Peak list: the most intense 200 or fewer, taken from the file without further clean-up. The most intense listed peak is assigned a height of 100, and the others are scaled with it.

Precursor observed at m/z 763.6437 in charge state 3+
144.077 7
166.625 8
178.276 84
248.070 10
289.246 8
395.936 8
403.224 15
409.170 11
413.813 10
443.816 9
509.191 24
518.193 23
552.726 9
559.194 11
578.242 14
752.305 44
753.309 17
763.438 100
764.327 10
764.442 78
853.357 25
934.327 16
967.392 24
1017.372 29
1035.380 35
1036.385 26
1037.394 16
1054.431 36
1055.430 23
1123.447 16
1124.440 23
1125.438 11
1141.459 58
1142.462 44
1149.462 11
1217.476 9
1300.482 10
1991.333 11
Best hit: SC(+57.02)SSHSSSNTLSSNTSSNSDDK, probable, 90%
Modified residues: carbamidomethylation on C2
Calculated monoisotopic mass: 2287.9095 Da
Error: -0.1 ppm
Share of listed intensity explained: 58%
Cleavages seen: 10 of 21
Neutral mass: 2287.909 Da
Fragment ions:
- y11+, 1141.46
- y7+, 752.31
- y11+ M+1, 1142.46
- y10+, 1054.43
- b10+, 1035.38
- b10-H2O+, 1017.37
- b10+ M+1, 1036.39
- y8+, 853.36
- b10-H2O++, 509.19
- y9+, 967.39
- y11-NH3+, 1124.44
- b10++, 518.19
- y10+ M+1, 1055.43
- y7+ M+1, 753.31
- b9+, 934.33
- b10+ M+2, 1037.39
- y11-H2O+, 1123.45
- y5+, 578.24
- b5+, 559.19
- y11-NH3+ M+1, 1125.44
- b2+, 248.07
- b12-H2O+, 1217.48

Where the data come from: Organisms in this study: Homo sapiens and Mus musculus. Experimental condition: genotype: JMJD5 wild type. Peptides were produced with trypsin as the protease. Fragment spectra were generated by HCD and measured on Orbitrap Fusion Lumos.